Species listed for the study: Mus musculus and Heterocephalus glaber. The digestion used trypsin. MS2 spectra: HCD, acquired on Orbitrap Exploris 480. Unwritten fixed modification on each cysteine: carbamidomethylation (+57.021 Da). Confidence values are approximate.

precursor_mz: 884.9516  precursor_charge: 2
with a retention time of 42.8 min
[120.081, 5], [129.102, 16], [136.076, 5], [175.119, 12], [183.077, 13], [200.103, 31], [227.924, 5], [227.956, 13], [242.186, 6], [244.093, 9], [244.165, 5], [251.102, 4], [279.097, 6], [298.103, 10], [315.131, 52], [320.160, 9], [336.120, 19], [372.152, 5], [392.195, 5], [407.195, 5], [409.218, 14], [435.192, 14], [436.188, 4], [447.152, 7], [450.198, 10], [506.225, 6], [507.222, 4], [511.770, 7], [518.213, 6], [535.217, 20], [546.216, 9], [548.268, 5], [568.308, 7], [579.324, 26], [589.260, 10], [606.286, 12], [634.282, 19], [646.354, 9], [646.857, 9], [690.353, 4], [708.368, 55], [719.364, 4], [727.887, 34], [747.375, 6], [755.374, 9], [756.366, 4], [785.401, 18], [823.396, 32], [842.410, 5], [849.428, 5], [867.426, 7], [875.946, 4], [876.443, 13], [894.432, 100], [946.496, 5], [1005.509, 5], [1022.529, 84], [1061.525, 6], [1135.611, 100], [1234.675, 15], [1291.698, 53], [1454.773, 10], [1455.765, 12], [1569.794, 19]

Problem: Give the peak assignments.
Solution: 175.12: y1+ +R | 409.22: y3+ +SF | 579.32: y5+ +GI | 708.37: y6+ +E | 823.40: y7+ +D | 894.43: y8+ +A | 1022.53: y9+ +K | 511.77: y9++ | 1135.61: y10+ +L | 568.31: y10++ | 1234.68: y11+ +V | 1291.70: y12+ +G | 646.35: y12++ | 1454.77: y13+ +Y | 727.89: y13++ | 1569.79: y14+ +D | 785.40: y14++ | 849.43: y15++ +Q | 200.10: b2+ +AQ | 315.13: b3+ +D | 535.22: b5+ +YG | 634.28: b6+ +V | 747.38: b7+ +L | 946.50: b9+ +KA | 1061.53: b10+ +D | 392.20: y3-NH3+ | 690.35: y6-H2O+ | 1005.51: y9-NH3+ | 719.36: y13-NH3++ | 183.08: b2-NH3+ | 298.10: b3-NH3+ | 507.22: a5+ | 606.29: a6+ | 875.95: p-H2O++ | 876.44: p-NH3++ | 242.19: int. LK | 244.09: int. QD | 251.10: int. DY-CO | 279.10: int. DY | 320.16: int. YGV | 336.12: int. DYG | 120.08: immonium F | 136.08: immonium Y | 646.86: y12++ isotope | 1455.77: y13+ isotope

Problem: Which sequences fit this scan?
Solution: AQDYGVLKADEGISFR
How sure: very strong

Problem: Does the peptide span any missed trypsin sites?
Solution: The number of missed sites is 1: after K8.